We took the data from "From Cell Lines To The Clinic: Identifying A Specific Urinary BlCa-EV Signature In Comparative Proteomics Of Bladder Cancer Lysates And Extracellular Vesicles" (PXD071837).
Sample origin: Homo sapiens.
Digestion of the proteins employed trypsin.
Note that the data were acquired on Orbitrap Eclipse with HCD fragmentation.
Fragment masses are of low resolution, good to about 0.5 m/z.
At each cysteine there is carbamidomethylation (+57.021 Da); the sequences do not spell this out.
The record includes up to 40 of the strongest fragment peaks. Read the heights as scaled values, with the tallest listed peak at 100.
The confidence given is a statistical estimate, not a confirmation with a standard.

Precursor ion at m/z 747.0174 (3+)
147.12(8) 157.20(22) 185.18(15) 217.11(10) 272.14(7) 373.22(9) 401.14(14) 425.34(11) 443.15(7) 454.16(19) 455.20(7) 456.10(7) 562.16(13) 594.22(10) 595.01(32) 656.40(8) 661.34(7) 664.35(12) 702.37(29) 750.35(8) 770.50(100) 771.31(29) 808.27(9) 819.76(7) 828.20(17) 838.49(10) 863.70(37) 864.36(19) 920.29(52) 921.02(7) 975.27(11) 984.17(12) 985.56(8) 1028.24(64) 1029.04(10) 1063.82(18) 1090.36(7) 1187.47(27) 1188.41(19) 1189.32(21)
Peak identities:
| m/z | ion |
|---|---|
| 770.50 | y13^2 |
| 1028.24 | y18^2 |
| 920.29 | y16^2 |
| 863.70 | y15^2 |
| 702.37 | y6 |
| 157.20 | a2 |
| 1063.82 | y19^2 |
| 828.20 | y14^2 |
| 185.18 | b2 |
| 401.14 | b4 |
| 664.35 | y11^2 |
| 373.22 | a4 |
| 147.12 | y1 |
| 272.14 | b3 |
Putative IDs:
#1 LASELADPDQPREDPAEEEK, 99%
Molecular formula: C93H147N25O39
Theoretical neutral mass: 2238.0288 Da
Matched intensity: 55%
Cleavages seen: 10 of 19
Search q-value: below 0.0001
Species: Homo sapiens